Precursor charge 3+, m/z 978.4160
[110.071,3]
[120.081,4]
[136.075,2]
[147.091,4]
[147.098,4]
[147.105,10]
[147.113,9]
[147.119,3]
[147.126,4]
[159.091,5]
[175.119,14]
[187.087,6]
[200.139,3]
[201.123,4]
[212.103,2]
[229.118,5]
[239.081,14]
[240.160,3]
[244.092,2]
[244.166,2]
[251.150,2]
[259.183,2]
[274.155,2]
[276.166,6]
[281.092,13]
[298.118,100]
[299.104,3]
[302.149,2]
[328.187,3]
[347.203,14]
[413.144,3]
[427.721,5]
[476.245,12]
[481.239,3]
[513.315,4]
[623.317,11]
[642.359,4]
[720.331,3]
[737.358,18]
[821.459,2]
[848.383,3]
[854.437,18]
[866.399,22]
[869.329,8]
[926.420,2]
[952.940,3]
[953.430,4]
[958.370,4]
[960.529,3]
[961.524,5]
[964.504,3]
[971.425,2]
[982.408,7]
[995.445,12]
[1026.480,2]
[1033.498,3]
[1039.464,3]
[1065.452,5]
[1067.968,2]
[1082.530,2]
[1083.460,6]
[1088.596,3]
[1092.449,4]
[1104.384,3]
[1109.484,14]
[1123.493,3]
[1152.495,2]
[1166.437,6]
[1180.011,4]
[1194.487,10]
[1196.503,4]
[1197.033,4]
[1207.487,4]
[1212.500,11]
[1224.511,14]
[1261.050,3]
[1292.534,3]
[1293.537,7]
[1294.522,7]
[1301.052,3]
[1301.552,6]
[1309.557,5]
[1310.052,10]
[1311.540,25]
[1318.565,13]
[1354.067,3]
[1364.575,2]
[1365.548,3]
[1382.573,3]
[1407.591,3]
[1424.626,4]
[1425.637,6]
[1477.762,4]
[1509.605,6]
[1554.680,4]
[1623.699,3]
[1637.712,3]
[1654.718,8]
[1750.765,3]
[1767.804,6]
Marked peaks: none
First choice: no confident match

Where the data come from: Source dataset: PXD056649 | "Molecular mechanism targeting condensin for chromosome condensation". The sample material stems from Saccharomyces cerevisiae. Sample conditions: material: recombinant Sgo1 (350-590) with Ycg1 (6-932, delta 499-555)-Brn1 (384-529); treatment: BS3 crosslinking; extract: gel band, trypsin digest. The proteins had been digested by trypsin. Run on Orbitrap Fusion Lumos.